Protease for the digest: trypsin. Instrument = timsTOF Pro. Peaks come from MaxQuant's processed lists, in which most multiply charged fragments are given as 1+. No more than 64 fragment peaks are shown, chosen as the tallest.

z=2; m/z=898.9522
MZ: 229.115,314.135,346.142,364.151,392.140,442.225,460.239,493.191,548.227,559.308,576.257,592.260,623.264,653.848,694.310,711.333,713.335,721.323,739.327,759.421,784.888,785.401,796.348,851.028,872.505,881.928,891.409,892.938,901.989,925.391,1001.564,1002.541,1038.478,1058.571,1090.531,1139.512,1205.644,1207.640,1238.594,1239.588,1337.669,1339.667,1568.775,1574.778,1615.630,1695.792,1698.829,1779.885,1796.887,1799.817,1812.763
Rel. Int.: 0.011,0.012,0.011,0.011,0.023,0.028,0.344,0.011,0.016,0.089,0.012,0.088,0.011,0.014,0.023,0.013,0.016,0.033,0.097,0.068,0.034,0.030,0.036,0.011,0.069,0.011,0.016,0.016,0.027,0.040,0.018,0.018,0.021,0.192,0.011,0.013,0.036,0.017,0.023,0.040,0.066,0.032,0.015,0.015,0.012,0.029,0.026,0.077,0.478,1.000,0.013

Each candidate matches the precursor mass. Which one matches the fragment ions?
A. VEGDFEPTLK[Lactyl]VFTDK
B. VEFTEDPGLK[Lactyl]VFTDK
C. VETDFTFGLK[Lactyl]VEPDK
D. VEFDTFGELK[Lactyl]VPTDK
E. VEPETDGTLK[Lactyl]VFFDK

(D)
In terms of matched b and y ions, the counts are 4 for A, 3 for B, 5 for C, 18 for D and 3 for E.

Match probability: 90%
Annotated peaks:
229.115	b2
314.135	internal PTD
346.142	internal FDT-H2O
364.151	internal FDT
442.225	y4-H2O
460.239	y4
493.191	internal EFDT
559.308	y5
592.260	b5
653.848	y11++
711.333	a6
721.323	b6-H2O
739.327	b6
759.421	y6
784.888	y13++
796.348	b7
872.505	y7
925.391	b8
1001.564	y8
1038.478	b9
1058.571	y9
1205.644	y10
1238.594	b10
1337.669	b11
1568.775	y13
1796.887	parent